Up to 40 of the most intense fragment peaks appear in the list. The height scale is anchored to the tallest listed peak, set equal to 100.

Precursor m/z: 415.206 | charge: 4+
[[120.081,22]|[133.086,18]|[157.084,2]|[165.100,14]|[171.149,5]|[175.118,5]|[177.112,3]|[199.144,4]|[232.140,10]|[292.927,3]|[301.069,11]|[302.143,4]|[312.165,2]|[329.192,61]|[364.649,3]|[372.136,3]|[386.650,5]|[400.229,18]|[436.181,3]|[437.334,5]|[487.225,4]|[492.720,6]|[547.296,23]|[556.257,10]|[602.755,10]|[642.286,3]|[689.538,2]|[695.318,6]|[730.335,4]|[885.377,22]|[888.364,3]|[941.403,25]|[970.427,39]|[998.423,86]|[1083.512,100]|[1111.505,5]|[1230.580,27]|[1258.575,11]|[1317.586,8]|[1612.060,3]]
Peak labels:
  175.118 y1 +R
  232.140 y2 +G
  329.192 y3 +P
  165.100 y3 2+
  400.229 y4 +A
  547.296 y5 +F
  602.755 y11 2+
  1317.586 y12 +L
  730.335 y14 2+ +AA
  199.144 b2 +VV
  941.403 b9
  998.423 b10 +G
  1111.505 b11 +I
  1258.575 b12 +F
  312.165 y3-NH3
  171.149 a2
  970.427 a10
  1083.512 a11
  1230.580 a12
  120.081 imm(F)
Best hit: VVAALGYDNGIFAPGR and a calcium ion in place of two protons (+37.947 Da), position not fixed by the fragments (very likely, 90%)
Observed mass: 1656.795 Da

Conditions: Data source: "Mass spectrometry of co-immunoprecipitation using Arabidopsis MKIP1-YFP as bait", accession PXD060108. Taxon: Arabidopsis thaliana. Protease: trypsin. Data were collected on Q Exactive. Fragment peaks have been charge-reduced to 1+ wherever their charge could be determined.